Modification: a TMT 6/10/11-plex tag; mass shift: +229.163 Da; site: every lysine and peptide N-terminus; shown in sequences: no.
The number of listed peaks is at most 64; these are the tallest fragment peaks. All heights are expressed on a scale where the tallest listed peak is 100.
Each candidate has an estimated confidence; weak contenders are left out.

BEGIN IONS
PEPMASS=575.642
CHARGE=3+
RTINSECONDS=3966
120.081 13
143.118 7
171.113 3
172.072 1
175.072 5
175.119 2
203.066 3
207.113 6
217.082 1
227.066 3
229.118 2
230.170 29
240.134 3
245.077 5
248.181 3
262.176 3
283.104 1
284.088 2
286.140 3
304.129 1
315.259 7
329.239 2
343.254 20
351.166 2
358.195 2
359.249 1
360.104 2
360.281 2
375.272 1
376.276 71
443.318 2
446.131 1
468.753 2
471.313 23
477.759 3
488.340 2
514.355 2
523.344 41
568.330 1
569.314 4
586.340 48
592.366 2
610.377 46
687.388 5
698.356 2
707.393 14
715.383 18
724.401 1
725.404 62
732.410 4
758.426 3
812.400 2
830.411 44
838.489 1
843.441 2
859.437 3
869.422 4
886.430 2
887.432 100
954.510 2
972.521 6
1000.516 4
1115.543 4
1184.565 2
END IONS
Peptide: LQDEDGIDSFK
ID confidence: almost certain
Other possibilities: -
Modified residues: only the fixed ones | Molecular formula: C70[13C]8H123N15[15N]2O26 | Calculated monoisotopic mass: 1723.9034 Da | Share of listed intensity explained: 92% | Bonds covered: 10 of 10 | Observed mass: 1723.904 Da | Order taken from the database: none
Fragment ions: immonium F at 120.081 | int(GI-28) at 143.118 | int(GI) at 171.113 | int(DS-28) at 175.072 | int(DS) at 203.066 | int(DE-28) at 217.082 | int(DE-18) at 227.066 | int(ID) at 229.118 | whole tag at 230.170 | int(DE) at 245.077 | y2(2+) at 262.176 | int(DGI) at 286.140 | a1 at 315.259 | b1 at 343.254 | y1-17 at 359.249 | int(DED) at 360.104 | y1 at 376.276 | a2 at 443.318 | b2 at 471.313 | y2 at 523.344 | b3-18 at 568.330 | b3-17 at 569.314 | b3 at 586.340 | y3-18 at 592.366 | y3 at 610.377 | a4 at 687.388 | b4-17 at 698.356 | y4-18 at 707.393 | b4 at 715.383 | y4 at 725.404 | b5-18 at 812.400 | b5 at 830.411 | y5 at 838.489 | a6 at 859.437 | b6-18 at 869.422 | b6 at 887.432 | a7 at 972.521 | b7 at 1000.516 | b8 at 1115.543 | b9-18 at 1184.565

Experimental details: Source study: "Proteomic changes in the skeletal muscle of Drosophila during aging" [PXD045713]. The origin of the sample is Drosophila melanogaster. Recorded for this sample: run type: fraction series; strain: w1118; material: thorax (skeletal muscle), male; mixed conditions: age 1 week and 8 weeks; fraction: 6. The proteins underwent trypsin digestion. The peptide ions were fragmented by HCD; the mass spectrometer was Orbitrap Fusion.